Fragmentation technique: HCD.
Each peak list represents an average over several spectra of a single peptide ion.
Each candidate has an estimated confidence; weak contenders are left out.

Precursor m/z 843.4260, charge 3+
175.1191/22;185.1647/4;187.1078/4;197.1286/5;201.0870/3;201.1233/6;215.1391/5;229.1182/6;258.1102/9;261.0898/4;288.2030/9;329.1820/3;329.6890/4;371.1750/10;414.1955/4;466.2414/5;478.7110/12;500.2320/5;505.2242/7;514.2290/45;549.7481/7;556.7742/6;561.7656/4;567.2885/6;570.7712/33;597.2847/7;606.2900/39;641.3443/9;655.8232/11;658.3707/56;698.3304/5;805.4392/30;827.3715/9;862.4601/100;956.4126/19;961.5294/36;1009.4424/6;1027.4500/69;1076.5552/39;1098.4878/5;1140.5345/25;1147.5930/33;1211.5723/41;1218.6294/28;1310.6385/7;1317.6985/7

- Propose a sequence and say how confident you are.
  {"SGIAHTMEEALAVAADVGFPC(cam)IIR": "high"}

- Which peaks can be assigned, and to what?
  y(1) at 175.1191, y(2) at 288.2030, y(5) at 658.3707, y(5)^2 at 329.6890, y(6) at 805.4392, y(7) at 862.4601, y(8) at 961.5294, y(9) at 1076.5552, y(10) at 1147.5930, y(11) at 1218.6294, y(12) at 1317.6985, b(4) at 329.1820, b(5) at 466.2414, b(6) at 567.2885, b(7) at 698.3304, b(8) at 827.3715, b(9) at 956.4126, b(9)^2 at 478.7110, b(10) at 1027.4500, b(10)^2 at 514.2290, b(11) at 1140.5345, b(11)^2 at 570.7712, b(12) at 1211.5723, b(12)^2 at 606.2900, b(13) at 1310.6385, b(13)^2 at 655.8232, y(5)-NH3 at 641.3443, b(10)-H2O at 1009.4424, b(10)-H2O^2 at 505.2242, b(11)-H2O^2 at 561.7656, b(12)-H2O^2 at 597.2847, int EA at 201.0870, int AAD at 258.1102, int ME at 261.0898, int PC(cam)I at 371.1750